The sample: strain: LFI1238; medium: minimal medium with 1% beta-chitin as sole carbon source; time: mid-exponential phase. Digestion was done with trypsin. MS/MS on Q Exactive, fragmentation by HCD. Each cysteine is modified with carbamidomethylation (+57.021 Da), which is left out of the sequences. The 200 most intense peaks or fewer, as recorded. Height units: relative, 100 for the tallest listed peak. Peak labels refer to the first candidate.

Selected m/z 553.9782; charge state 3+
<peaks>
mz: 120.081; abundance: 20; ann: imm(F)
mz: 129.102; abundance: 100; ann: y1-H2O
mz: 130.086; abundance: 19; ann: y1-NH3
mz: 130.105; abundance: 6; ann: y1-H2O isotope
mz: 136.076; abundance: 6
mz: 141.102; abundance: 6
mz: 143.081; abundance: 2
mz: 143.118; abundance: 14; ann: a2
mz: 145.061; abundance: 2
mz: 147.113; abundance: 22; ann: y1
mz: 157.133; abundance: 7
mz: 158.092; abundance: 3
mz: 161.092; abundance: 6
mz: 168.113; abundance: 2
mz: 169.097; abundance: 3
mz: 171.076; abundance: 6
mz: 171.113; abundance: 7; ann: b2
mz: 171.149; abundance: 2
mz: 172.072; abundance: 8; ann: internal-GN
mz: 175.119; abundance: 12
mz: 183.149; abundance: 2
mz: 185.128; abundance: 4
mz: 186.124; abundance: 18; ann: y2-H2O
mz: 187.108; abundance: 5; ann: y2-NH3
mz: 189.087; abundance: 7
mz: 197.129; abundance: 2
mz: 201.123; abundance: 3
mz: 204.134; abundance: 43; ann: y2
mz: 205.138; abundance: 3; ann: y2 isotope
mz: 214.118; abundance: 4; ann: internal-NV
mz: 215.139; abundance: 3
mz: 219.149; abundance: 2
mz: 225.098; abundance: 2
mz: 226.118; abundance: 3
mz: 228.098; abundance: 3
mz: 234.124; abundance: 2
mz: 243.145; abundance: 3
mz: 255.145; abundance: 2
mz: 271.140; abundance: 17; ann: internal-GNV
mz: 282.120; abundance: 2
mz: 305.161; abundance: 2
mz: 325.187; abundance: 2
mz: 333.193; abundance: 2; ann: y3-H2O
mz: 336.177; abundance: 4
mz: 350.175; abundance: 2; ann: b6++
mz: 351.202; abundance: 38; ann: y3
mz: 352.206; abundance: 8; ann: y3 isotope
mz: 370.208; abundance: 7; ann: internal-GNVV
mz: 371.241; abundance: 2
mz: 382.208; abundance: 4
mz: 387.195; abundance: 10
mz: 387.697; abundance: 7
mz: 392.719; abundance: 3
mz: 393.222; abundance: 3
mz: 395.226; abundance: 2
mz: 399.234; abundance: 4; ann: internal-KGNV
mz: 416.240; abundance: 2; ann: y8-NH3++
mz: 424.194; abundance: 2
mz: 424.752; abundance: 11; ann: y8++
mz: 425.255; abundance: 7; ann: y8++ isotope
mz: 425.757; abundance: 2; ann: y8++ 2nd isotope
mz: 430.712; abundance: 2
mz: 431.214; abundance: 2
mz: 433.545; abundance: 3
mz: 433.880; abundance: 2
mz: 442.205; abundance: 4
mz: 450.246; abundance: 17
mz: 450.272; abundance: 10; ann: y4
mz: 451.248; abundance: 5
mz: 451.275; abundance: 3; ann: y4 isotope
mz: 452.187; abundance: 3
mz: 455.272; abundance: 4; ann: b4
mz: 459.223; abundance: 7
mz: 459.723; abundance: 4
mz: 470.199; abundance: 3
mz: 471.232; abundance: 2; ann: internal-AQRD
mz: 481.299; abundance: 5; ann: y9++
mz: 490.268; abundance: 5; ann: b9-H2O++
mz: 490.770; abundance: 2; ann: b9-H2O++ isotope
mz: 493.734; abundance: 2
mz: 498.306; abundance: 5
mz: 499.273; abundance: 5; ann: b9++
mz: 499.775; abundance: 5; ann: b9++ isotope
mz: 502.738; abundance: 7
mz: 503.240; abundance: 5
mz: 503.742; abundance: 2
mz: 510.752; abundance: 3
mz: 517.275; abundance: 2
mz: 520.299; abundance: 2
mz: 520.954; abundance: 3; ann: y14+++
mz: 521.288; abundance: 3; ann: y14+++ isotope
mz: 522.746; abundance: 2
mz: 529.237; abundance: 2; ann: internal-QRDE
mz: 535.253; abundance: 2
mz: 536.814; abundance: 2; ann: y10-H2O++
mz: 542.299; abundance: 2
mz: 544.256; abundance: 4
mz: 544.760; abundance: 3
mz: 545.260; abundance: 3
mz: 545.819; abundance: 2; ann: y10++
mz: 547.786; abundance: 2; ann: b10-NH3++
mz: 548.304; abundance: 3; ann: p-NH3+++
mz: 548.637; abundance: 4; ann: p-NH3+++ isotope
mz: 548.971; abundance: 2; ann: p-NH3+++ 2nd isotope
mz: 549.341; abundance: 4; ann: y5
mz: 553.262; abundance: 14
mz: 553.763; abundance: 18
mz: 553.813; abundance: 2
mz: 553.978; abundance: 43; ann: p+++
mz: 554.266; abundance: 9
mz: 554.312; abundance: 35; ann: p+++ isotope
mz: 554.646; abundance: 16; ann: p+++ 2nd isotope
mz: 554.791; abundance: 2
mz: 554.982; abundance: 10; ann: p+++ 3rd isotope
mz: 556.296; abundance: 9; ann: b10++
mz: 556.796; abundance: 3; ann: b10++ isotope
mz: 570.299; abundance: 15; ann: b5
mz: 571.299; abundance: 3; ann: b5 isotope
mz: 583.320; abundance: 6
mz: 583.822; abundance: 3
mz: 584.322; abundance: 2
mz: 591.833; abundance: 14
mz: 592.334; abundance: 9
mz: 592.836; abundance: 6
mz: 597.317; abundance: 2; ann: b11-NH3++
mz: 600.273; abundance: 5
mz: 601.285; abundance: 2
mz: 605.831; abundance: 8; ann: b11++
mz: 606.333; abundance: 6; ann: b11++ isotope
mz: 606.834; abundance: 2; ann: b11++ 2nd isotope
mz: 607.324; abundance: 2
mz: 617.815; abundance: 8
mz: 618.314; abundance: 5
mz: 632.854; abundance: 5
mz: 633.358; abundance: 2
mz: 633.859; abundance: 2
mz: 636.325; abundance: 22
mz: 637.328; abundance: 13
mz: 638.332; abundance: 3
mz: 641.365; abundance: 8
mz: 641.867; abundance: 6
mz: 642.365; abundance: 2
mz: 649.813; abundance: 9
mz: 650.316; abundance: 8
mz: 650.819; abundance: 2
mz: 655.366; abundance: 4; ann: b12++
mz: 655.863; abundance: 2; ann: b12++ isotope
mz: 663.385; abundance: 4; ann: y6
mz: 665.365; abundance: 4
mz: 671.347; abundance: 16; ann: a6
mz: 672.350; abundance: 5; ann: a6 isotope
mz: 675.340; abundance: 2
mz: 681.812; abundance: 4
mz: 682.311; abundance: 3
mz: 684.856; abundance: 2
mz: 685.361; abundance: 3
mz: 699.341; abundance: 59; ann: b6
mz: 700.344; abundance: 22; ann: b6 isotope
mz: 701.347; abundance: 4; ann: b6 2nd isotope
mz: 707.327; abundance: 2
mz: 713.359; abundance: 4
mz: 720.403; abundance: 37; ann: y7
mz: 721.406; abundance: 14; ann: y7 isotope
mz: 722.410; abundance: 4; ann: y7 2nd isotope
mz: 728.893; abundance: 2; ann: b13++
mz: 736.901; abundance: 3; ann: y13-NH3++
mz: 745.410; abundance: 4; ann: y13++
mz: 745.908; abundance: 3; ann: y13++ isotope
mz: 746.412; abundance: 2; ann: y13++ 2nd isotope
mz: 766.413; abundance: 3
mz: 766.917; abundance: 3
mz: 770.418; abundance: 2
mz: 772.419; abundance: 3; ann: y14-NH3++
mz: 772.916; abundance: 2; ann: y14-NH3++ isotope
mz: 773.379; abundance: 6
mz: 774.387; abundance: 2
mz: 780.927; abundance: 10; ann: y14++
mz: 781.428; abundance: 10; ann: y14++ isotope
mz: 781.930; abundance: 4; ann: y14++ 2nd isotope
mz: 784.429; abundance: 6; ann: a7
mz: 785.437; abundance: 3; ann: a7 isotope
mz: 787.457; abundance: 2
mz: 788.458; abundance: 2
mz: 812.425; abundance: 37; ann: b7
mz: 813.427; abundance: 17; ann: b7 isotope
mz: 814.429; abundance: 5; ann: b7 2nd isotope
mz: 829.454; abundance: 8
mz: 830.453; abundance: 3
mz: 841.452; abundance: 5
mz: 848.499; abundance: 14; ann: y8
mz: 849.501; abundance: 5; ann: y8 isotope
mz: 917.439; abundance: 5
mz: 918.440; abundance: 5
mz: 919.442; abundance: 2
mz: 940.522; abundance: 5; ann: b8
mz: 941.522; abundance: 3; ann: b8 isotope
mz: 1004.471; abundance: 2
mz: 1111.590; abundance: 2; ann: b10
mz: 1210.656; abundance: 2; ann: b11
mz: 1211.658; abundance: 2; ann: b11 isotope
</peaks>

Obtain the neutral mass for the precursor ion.
1658.913 Da, which is the difference m/z − 1.00728 multiplied by 3.

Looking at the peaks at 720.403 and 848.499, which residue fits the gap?
Gap 128.096: lysine (K), residue mass 128.095.

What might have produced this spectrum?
{"VAQRDEIKGNVVFGK": 0.99}